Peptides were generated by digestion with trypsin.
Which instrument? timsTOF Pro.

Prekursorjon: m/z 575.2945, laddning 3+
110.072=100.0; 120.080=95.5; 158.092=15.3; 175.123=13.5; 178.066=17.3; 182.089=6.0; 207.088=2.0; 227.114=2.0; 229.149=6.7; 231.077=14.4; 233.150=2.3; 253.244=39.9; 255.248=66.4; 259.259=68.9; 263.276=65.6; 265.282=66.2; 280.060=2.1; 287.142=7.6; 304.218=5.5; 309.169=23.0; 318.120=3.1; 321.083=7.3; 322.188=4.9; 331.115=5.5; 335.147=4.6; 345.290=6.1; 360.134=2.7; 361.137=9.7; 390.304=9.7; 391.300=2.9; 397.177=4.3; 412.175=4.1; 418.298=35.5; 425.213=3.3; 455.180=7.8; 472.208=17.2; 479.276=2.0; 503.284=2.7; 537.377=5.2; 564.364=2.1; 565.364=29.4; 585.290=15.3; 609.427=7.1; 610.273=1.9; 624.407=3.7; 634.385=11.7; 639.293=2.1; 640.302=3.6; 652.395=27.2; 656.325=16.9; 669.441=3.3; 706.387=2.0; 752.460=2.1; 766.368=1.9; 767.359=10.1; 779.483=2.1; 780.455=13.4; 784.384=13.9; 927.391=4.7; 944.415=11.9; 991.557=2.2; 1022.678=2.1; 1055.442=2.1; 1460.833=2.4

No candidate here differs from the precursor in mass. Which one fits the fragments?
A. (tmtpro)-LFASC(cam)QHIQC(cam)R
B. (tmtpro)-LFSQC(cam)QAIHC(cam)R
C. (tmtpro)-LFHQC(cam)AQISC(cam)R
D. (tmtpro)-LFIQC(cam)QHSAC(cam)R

The answer is B. Matches among the b and y ions: 3 for A, 10 for B, 3 for C and 3 for D.

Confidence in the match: very strong, 99%
Peak annotations: Imm-H (110.072); Imm-F (120.080); y1-NH3+ (158.092); y2-NH3+ (318.120); int. AIH (322.188); y2+ (335.147); int. C(cam)QA (360.134); a1+ (390.304); b1+ (418.298); y3-NH3+ (455.180); y3+ (472.208); b2+ (565.364); y4+ (585.290); a3+ (624.407); b3-H2O+ (634.385); b3+ (652.395); y5+ (656.325); a4+ (752.460); b10-H2O++ (766.368); y6-NH3+ (767.359); b4+ (780.455); y6+ (784.384); y7-NH3+ (927.391); y7+ (944.415); y8-NH3+ (1055.442)